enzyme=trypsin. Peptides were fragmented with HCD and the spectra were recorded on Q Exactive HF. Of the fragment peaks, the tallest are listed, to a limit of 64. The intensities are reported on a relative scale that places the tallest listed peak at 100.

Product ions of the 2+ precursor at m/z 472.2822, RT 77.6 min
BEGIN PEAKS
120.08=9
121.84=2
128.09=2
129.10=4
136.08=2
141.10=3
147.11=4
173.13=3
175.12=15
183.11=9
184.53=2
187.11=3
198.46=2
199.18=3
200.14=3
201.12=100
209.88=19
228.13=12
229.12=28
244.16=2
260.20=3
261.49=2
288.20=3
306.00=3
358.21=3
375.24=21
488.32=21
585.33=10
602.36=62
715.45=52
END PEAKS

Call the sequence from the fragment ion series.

The precursor at m/z 472.2822, charge 2+, has a neutral mass of 942.550 Da.

y ions in order from the C-terminus, measured from water plus a proton (19.018):
y1 175.12: +156.10 = R
y2 288.20: +113.08 = L/I
y3 375.24: +87.04 = S
y4 488.32: +113.08 = L/I
y5 602.36: +114.04 = N
y6 715.45: +113.09 = L/I
From the final y ion to the whole peptide (MH+): 228.11 = a gap (could be D + L/I, or E + V, or M + P, in either order)

The steps fix <228.11>LNLSLR, where a mass stands for residues that they leave open. L stands for leucine or isoleucine, which have the same mass.

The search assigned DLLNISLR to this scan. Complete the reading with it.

228.11 Da is DL, whose residues add up to 228.111.
Whole peptide: calculated 942.550 Da, measured 942.550.

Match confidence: confident
Annotated peaks:
175.12: y1
200.14: int. LN-CO
201.12: a2
228.13: int. LN
229.12: b2
288.20: y2
358.21: y3-NH3
375.24: y3
488.32: y4
585.33: y5-NH3
602.36: y5
715.45: y6